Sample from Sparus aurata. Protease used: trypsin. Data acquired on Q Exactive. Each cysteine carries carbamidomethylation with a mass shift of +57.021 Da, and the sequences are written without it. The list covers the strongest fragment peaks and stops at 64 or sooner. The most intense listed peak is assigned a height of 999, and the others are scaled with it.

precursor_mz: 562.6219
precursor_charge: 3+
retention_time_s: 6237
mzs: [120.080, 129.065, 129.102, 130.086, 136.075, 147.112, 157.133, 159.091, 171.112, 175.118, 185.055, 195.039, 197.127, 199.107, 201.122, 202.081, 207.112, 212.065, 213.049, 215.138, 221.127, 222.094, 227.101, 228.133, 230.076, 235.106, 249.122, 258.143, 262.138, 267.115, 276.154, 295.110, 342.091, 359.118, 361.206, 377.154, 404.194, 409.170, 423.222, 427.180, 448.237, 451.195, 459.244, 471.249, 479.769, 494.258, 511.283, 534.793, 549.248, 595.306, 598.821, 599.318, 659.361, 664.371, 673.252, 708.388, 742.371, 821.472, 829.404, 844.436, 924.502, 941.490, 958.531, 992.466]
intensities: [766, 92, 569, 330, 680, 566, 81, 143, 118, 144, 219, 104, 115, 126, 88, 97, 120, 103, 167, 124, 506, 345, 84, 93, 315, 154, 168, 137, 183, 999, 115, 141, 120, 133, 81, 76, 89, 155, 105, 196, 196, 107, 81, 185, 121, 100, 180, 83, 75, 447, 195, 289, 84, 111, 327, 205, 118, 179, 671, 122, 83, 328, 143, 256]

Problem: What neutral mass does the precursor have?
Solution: Computed: 1684.844 Da. Method: (m/z − 1.00728) × 3.

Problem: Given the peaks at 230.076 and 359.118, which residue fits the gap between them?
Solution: The gap comes to 129.042. The residue that fits is glutamate (E), residue mass 129.043.

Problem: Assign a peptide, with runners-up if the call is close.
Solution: DNEIQQHLITAFEK
Posterior probability: 0.99

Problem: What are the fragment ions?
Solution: [(120.080, "imm. F"), (129.102, "y1-H2O"), (147.112, "y1"), (595.306, "y5"), (130.086, "y1-NH3"), (230.076, "b2"), (599.318, "y10-NH3++"), (708.388, "y6"), (598.821, "y10-H2O++"), (821.472, "y7"), (213.049, "b2-NH3"), (958.531, "y8"), (258.143, "y2-H2O"), (359.118, "b3"), (479.769, "y8++"), (342.091, "b3-NH3"), (276.154, "y2"), (664.371, "y11++"), (423.222, "y3"), (212.065, "b2-H2O"), (494.258, "y4"), (202.081, "a2"), (534.793, "y9-H2O++")]

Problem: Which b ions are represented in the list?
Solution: b2 and b3.

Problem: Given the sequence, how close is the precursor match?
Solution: From the calculated m/z, 562.6213, an error of +1.1 ppm follows.